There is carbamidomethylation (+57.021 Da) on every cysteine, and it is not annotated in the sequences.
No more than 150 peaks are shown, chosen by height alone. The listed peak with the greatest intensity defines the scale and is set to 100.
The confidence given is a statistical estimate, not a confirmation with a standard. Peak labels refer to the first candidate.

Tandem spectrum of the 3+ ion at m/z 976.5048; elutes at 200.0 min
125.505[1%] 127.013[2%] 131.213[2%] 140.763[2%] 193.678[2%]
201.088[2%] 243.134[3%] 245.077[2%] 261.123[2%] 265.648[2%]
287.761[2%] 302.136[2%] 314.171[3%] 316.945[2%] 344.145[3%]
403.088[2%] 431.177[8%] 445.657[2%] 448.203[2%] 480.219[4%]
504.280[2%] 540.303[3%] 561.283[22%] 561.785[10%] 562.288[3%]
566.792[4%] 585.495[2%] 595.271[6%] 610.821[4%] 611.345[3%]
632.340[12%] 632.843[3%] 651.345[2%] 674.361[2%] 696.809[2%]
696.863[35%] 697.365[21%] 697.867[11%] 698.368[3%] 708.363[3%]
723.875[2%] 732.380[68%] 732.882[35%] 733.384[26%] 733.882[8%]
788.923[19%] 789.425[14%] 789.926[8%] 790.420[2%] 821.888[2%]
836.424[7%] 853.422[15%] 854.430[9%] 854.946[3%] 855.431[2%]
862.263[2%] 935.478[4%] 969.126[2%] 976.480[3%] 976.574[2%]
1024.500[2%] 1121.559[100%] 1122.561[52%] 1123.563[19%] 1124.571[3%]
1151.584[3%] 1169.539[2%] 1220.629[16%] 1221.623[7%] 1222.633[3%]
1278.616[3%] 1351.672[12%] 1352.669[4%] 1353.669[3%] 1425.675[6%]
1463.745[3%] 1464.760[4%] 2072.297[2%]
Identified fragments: internal EA 201.088 | internal LE 243.134 | internal PY 261.123 | internal LEA 314.171 | b4 480.219 | y4 504.280 | internal PSILE 540.303 | y10²⁺ 561.283 | y10²⁺ iso1 561.785 | y10²⁺ iso2 562.288 | b10-H2O²⁺ 566.792 | y11²⁺ 610.821 | b11²⁺ 632.340 | b11²⁺ iso1 632.843 | y5 651.345 | b12²⁺ 696.863 | b12²⁺ iso1 697.365 | b12²⁺ iso2 697.867 | b12²⁺ iso3 698.368 | y6 708.363 | b13-NH3²⁺ 723.875 | b13²⁺ 732.380 | b13²⁺ iso1 732.882 | b13²⁺ iso2 733.384 | b13²⁺ iso3 733.882 | b14²⁺ 788.923 | b14²⁺ iso1 789.425 | b14²⁺ iso2 789.926 | y7 836.424 | b7 853.422 | b7 iso1 854.430 | b7 iso2 855.431 | y9 1024.500 | y10 1121.559 | y10 iso1 1122.561 | y10 iso2 1123.563 | y10 iso3 1124.571 | y11 1220.629 | y11 iso1 1221.623 | y11 iso2 1222.633 | y12 1351.672 | y12 iso1 1352.669 | y12 iso2 1353.669 | b13 1463.745 | y13 1464.760
Sequences that fit:
  N(deam)HVQPYIPSILEALMVPTSQGFTEVR (55%)
  NHVQ(deam)PYIPSILEALMVPTSQGFTEVR (45%)
Localization is not certain.
Protein's organism: Homo sapiens | Neutral mass: 2926.493 Da

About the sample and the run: Biological source: Homo sapiens. Recorded for this sample: material: cells; strain: 143B.TK- and its rho0 derivative (mixed); method: SILAC labelling, Q Exactive; silac mix: rho0 cells versus parental 143B.TK- cells. Proteins were proteolysed with trypsin. The experiment used HCD for fragmentation.